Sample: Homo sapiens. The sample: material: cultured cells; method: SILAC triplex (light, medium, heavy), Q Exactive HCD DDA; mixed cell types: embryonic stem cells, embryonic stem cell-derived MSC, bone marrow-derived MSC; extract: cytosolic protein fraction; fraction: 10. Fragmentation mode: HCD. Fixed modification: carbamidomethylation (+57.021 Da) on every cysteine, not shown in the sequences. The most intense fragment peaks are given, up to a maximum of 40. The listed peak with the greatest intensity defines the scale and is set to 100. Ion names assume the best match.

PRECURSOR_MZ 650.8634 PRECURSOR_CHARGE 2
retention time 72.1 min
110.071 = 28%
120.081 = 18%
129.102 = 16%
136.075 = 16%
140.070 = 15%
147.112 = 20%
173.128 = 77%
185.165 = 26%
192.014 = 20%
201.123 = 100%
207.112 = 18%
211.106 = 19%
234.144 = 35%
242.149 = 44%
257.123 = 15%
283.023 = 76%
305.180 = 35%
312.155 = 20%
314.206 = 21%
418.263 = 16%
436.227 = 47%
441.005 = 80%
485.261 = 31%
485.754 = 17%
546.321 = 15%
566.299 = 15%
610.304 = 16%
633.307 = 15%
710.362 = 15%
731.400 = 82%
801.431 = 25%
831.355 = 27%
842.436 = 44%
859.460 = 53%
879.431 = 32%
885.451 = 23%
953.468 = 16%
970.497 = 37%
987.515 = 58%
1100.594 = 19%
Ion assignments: b_2+ (201.123); y_7+ (731.400); a_2+ (173.128); y_9+ (987.515); y_8+ (859.460); internal IQ (242.149); y_8-NH3+ (842.436); y_9-NH3+ (970.497); y_3+ (305.180); y_2+ (234.144); y_9-H2O++ (485.261); b_3+ (314.206); y_1+ (147.112); y_10+ (1100.594); y_9-NH3++ (485.754); y_1-H2O+ (129.102); y_4+ (418.263); y_5+ (546.321); internal QQ (257.123)
Best candidate: SLIQQGQQIASK (0.99)
Modifications: none | Formula: C55H97N17O19 | Calculated monoisotopic mass: 1299.7147 Da | Explained intensity: 56% | Protein: Rho GTPase-activating protein 35 (ARHGAP35, Q9NRY4) | Location: 716-727 | Organism: Homo sapiens | Residues whose order the peaks leave open: S1-L2, G6-Q7